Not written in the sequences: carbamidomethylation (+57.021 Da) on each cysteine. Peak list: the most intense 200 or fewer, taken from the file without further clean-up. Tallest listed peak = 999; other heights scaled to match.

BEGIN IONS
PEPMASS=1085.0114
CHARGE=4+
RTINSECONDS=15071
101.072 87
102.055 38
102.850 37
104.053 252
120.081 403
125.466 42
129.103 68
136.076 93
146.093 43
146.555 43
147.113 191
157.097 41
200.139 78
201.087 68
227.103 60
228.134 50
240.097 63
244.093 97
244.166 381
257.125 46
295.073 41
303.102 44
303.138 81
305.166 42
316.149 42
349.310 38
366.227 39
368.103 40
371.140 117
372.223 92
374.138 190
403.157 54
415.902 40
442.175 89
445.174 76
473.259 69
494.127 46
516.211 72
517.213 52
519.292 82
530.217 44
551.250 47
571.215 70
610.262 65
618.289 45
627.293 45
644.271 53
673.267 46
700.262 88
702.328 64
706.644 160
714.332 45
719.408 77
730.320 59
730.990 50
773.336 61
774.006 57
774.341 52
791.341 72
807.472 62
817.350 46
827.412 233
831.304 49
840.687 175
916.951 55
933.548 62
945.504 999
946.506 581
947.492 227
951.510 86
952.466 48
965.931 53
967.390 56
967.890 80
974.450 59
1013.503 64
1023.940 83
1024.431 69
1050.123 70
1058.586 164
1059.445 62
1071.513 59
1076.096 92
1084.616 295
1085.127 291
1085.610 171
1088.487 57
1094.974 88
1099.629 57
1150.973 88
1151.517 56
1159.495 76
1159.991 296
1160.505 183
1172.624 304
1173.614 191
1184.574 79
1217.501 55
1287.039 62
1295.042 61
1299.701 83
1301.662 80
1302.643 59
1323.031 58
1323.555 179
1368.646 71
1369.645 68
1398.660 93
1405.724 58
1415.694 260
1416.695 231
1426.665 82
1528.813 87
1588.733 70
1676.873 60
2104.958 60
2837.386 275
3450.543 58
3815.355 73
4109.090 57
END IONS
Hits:
* QQMAEEMVEAAGEDERELAAEMAAAFLNENLPESIFGAPK (fairly high)
Modified residues: none
Molecular formula: C185H290N48O66S3
Precursor mass error: +4.4 ppm
Backbone bonds with an ion: 18 of 39
Protein: Splicing factor 3B subunit 3 (SF3B3, Q15393)
Residues the ladder does not order: M3-E17, M22-F26, P32-E33, S34-I35, G37-A38
Peak labels: a1 at 101.072 | immonium E at 102.055 | immonium M at 104.053 | immonium F at 120.081 | y1-H2O at 129.103 | y1 at 147.113 | internal LN-CO at 200.139 | internal AE at 201.087 | internal PE at 227.103 | internal LN at 228.134 | b2-NH3 at 240.097 | internal NE at 244.093 | y2 at 244.166 | b2 at 257.125 | b3-NH3 at 371.140 | y4 at 372.223 | b4-NH3 at 442.175 | y9 2+ at 473.259 | y5 at 519.292 | internal EDER at 530.217 | b5-NH3 at 571.215 | b6-NH3 at 700.262 | y7 at 719.408 | b7-NH3 at 831.304 | y9 at 945.504 | y9 iso1 at 946.506 | b17 2+ at 967.390 | b17 2+ iso1 at 967.890 | b18 2+ at 1023.940 | y10 at 1058.586 | b19 2+ at 1059.445 | b20 2+ at 1094.974 | b21-NH3 2+ at 1150.973 | b21 2+ at 1159.495 | y11 at 1172.624 | b24-H2O 2+ at 1287.039 | y12 at 1301.662 | y13 at 1415.694 | y13 iso1 at 1416.695 | y14 at 1528.813 | y39 2+ at 2104.958

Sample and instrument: Sample from Homo sapiens. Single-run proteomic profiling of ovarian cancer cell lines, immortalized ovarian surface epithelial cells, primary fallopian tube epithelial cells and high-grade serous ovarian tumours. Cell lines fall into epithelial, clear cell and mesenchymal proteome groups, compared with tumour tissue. Sample details: material: cell line; strain: TOV112D. The proteins had been digested by trypsin. Tandem mass spectra were obtained by HCD.